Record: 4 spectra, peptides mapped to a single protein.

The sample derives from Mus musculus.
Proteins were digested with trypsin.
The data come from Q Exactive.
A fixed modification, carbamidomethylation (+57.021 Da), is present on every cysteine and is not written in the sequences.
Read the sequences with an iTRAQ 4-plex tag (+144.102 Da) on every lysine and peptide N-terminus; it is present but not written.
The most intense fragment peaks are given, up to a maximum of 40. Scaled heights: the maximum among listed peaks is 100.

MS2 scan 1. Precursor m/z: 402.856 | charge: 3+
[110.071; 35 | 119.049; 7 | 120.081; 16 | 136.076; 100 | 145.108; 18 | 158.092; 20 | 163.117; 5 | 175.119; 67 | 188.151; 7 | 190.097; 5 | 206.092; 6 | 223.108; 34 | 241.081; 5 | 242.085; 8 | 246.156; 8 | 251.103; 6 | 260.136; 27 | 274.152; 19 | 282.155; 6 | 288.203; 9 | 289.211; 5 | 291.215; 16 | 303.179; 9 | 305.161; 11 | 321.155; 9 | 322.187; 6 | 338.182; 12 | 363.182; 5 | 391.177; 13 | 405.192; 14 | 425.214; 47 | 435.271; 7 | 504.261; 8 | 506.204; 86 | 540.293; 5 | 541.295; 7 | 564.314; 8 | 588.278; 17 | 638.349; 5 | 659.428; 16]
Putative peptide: DMDLYSYR (0.99)
Explained peaks:
136.076,imm(Y)
145.108,intact tag
158.092,y1-NH3
175.119,y1
223.108,internal-YS-CO
251.103,internal-YS
260.136,b1
321.155,y2-NH3
338.182,y2
363.182,a2
391.177,b2
425.214,y3
506.204,b3
588.278,y4

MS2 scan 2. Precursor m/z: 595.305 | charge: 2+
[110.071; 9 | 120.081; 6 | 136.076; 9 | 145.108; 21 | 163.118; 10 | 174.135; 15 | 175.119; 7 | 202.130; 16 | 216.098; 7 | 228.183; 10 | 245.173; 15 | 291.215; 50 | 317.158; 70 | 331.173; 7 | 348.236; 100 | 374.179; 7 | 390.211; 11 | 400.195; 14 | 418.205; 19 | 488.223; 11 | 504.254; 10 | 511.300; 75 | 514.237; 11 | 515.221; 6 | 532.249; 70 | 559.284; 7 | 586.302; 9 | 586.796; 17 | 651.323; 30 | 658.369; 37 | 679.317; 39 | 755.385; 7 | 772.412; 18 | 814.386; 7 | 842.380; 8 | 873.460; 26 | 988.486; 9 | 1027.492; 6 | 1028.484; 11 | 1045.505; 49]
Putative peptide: GDTNFYGK (0.99)
Explained peaks:
120.081,imm(F)
136.076,imm(Y)
145.108,intact tag
174.135,a1
202.130,b1
216.098,internal-TN
291.215,y1
317.158,b2
348.236,y2
390.211,a3
400.195,b3-H2O
418.205,b3
504.254,a4
511.300,y3
514.237,b4-H2O
515.221,b4-NH3
532.249,b4
586.302,precursor-H2O^2+
586.796,precursor-NH3^2+
651.323,a5
658.369,y4
679.317,b5
755.385,y5-NH3
772.412,y5
814.386,a6
842.380,b6
873.460,y6
988.486,y7

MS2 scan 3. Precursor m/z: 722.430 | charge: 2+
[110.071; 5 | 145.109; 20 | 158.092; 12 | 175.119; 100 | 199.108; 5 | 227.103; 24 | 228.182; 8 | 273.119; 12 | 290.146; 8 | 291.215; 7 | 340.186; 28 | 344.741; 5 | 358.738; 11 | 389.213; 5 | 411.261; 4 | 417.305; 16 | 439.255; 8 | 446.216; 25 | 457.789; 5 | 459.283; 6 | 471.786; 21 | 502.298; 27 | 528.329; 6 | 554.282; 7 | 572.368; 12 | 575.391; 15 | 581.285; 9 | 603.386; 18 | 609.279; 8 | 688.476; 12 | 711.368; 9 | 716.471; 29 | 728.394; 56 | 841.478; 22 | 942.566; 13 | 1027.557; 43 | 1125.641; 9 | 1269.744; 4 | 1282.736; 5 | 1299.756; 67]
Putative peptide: KWLPELVDR (0.99)
Explained peaks:
145.109,intact tag
158.092,y1-NH3
175.119,y1
199.108,internal-PE-CO
227.103,internal-PE
273.119,y2-NH3
290.146,y2
340.186,internal-LPE
389.213,y3
417.305,b1
439.255,internal-PELV
471.786,b5^2+
502.298,y4
528.329,b6^2+
554.282,internal-PELVD
575.391,a2
603.386,b2
688.476,a3
711.368,y6-NH3
716.471,b3
728.394,y6
841.478,y7
942.566,b5
1027.557,y8
1269.744,b8

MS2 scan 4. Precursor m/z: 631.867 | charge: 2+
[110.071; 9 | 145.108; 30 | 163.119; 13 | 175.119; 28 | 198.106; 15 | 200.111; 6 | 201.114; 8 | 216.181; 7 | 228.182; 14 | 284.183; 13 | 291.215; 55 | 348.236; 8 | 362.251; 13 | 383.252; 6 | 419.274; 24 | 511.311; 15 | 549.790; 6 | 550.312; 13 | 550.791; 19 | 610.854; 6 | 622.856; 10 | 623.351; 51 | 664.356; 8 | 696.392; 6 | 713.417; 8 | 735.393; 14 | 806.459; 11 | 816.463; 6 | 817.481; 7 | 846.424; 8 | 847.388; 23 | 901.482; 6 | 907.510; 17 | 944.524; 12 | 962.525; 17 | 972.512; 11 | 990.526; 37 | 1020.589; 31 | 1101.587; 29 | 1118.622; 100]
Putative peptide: RVQANMGAK (0.99)
Explained peaks:
145.108,intact tag
291.215,y1
362.251,y2
383.252,b2-NH3
419.274,y3
511.311,b3-NH3
550.312,y4
622.856,precursor-H2O^2+
623.351,precursor-NH3^2+
664.356,y5
696.392,b5-NH3
713.417,b5
735.393,y6
846.424,y7-NH3
901.482,b7
944.524,a8
962.525,y8
972.512,b8

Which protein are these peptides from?
Methylmalonate-semialdehyde/malonate-semialdehyde dehydrogenase [acylating], mitochondrial (Aldh6a1, Q9EQ20).

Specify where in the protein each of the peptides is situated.
DMDLYSYR (166-173), RVQANMGAK (279-287), KWLPELVDR (331-339), GDTNFYGK (493-500).

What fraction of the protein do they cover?
34 of 535 amino acid residues (6%).